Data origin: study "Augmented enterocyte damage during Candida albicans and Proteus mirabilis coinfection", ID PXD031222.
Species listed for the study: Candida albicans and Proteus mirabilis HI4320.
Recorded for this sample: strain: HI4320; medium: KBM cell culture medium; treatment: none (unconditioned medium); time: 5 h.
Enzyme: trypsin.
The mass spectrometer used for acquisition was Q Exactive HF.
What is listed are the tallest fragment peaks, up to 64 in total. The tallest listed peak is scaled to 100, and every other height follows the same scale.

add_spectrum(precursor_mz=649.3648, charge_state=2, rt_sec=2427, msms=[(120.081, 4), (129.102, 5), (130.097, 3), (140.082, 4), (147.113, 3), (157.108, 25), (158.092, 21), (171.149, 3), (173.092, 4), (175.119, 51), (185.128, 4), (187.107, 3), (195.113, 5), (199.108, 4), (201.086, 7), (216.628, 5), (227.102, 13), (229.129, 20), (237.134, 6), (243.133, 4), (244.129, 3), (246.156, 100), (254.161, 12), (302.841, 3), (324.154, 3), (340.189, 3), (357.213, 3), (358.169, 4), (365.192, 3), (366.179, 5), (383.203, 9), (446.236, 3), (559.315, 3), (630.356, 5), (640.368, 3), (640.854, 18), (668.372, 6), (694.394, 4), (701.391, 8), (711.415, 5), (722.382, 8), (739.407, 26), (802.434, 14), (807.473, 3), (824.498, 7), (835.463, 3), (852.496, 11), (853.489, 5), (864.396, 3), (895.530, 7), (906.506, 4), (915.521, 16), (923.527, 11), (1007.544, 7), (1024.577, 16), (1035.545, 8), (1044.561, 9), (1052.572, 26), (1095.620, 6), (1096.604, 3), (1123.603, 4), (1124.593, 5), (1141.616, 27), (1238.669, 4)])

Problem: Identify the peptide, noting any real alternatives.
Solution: RPEITAAIAEAR (confidence 99%)

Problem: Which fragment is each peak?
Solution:
y1	175.119
y2	246.156
y4	446.236
y5	559.315
y6	630.356
y7	701.391
y8	802.434
y9	915.521
y10	1044.561
y11	1141.616
b2	254.161
b3	383.203
b6	668.372
b7	739.407
b8	852.496
b9	923.527
b10	1052.572
b11	1123.603
y1-H2O	157.108
y1-NH3	158.092
y2-NH3	229.129
y3-NH3	358.169
y11-NH3	1124.593
b2-NH3	237.134
b3-H2O	365.192
b3-NH3	366.179
b7-NH3	722.382
b8-NH3	835.463
b9-NH3	906.506
b10-NH3	1035.545
a7	711.415
a8	824.498
a9	895.530
a10	1024.577
parent-NH3++	640.854
int TA	173.092
int AI	185.128
int PE-CO	199.108
int AE	201.086
int PE	227.102
int EI	243.133
int TAA	244.129
int ITAA	357.213

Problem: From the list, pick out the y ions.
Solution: y1, y2, y4, y5, y6, y7, y8, y9, y10 and y11.

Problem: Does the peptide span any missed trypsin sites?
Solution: The peptide contains none.

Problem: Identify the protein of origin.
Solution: Transcription elongation factor GreA (greA, B4F2B0, Proteus mirabilis), residues 26 to 37.

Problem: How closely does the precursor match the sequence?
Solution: Expected m/z 649.3648; deviation 0.0 ppm.